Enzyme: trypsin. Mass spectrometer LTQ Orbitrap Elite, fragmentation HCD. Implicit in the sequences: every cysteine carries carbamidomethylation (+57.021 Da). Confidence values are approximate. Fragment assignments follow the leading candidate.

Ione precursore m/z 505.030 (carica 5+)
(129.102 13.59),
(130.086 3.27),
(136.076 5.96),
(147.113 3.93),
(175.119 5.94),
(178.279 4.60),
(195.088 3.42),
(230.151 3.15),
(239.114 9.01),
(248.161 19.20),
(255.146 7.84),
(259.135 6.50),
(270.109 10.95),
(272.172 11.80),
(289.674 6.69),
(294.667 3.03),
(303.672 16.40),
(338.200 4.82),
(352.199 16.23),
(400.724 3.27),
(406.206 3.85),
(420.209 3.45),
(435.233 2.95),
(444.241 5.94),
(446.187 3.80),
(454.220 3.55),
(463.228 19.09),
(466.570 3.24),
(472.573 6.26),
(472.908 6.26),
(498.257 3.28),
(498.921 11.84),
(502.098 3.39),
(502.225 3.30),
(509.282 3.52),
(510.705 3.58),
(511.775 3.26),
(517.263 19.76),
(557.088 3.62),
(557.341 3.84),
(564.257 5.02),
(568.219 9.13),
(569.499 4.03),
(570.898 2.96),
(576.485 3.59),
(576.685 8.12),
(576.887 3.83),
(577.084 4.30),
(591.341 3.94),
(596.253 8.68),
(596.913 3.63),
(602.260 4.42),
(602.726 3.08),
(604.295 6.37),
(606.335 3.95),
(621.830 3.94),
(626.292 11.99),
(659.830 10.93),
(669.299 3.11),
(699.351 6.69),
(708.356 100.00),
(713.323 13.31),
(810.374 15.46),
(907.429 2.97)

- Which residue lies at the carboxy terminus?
  K, that is, lysine.

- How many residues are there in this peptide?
  The peptide is 23 residues long.

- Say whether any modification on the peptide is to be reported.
  No modification to report.

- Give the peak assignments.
  y1 (147.11), y2 (248.16), y4 (420.21), y5 (517.26), y5^2+ (259.14), y6 (604.30), y11^2+ (621.83), b2 (239.11), b5 (564.26), b8^2+ (446.19), b9^2+ (510.71), b10^2+ (568.22), b16^3+ (602.26), y1-H2O (129.10), y1-NH3 (130.09), y2-H2O (230.15), b11-H2O^2+ (602.73), PGD internal (270.11), HISP internal (435.23), imm. Y (136.08)

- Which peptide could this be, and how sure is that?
  THSTHPDDEDSGPYKHISPGDTK - very high

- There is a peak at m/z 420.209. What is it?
  m/z 420.209 is due to y4, that is, the last 4 residues (GDTK), charge 1+.